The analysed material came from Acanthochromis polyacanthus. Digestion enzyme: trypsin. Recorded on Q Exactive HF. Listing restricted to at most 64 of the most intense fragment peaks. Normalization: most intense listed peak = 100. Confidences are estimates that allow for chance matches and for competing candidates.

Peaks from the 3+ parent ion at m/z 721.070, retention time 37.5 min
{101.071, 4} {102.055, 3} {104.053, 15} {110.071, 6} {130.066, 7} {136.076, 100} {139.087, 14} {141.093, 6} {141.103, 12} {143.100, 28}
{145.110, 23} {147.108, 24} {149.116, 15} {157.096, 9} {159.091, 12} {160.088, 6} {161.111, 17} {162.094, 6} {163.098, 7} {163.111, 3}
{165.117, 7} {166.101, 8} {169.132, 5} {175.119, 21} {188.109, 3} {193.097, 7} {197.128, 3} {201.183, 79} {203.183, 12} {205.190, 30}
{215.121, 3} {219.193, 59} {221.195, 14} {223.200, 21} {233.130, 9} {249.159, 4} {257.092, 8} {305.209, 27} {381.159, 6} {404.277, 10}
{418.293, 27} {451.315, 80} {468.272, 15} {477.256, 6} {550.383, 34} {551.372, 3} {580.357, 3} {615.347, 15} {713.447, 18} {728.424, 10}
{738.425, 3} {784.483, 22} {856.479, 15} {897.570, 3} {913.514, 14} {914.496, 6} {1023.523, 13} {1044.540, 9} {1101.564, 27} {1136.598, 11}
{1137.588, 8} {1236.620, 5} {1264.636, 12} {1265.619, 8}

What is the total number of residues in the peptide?
Number of residues: 13.

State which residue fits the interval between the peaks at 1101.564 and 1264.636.
A difference of 163.072 is observed; it matches tyrosine (Y), residue mass 163.063.

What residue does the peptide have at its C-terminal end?
K (lysine).

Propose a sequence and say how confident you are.
- (itraq8)-YFLQGMGYIAYVK(itraq8) 99%

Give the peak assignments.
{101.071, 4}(imm Q) {102.055, 3}(unassigned) {104.053, 15}(imm M) {110.071, 6}(unassigned) {130.066, 7}(unassigned) {136.076, 100}(imm Y) {139.087, 14}(unassigned) {141.093, 6}(unassigned) {141.103, 12}(unassigned) {143.100, 28}(unassigned)
{145.110, 23}(unassigned) {147.108, 24}(unassigned) {149.116, 15}(unassigned) {157.096, 9}(unassigned) {159.091, 12}(unassigned) {160.088, 6}(unassigned) {161.111, 17}(unassigned) {162.094, 6}(unassigned) {163.098, 7}(unassigned) {163.111, 3}(unassigned)
{165.117, 7}(unassigned) {166.101, 8}(unassigned) {169.132, 5}(unassigned) {175.119, 21}(unassigned) {188.109, 3}(unassigned) {193.097, 7}(unassigned) {197.128, 3}(unassigned) {201.183, 79}(unassigned) {203.183, 12}(unassigned) {205.190, 30}(unassigned)
{215.121, 3}(unassigned) {219.193, 59}(unassigned) {221.195, 14}(unassigned) {223.200, 21}(unassigned) {233.130, 9}(unassigned) {249.159, 4}(unassigned) {257.092, 8}(unassigned) {305.209, 27}(intact tag) {381.159, 6}(unassigned) {404.277, 10}(unassigned)
{418.293, 27}(unassigned) {451.315, 80}(y1) {468.272, 15}(b1) {477.256, 6}(unassigned) {550.383, 34}(y2) {551.372, 3}(unassigned) {580.357, 3}(unassigned) {615.347, 15}(b2) {713.447, 18}(y3) {728.424, 10}(b3)
{738.425, 3}(unassigned) {784.483, 22}(y4) {856.479, 15}(b4) {897.570, 3}(y5) {913.514, 14}(b5) {914.496, 6}(unassigned) {1023.523, 13}(unassigned) {1044.540, 9}(b6) {1101.564, 27}(b7) {1136.598, 11}(unassigned)
{1137.588, 8}(unassigned) {1236.620, 5}(unassigned) {1264.636, 12}(b8) {1265.619, 8}(unassigned)

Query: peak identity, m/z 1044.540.
That peak, m/z 1044.540, is b6: the first 6 residues (YFLQGM), charge 1+.

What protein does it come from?
NDRG family member 4 (A0A3Q1EHH9), residues 281 to 293.

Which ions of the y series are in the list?
y1, y2, y3, y4 and y5.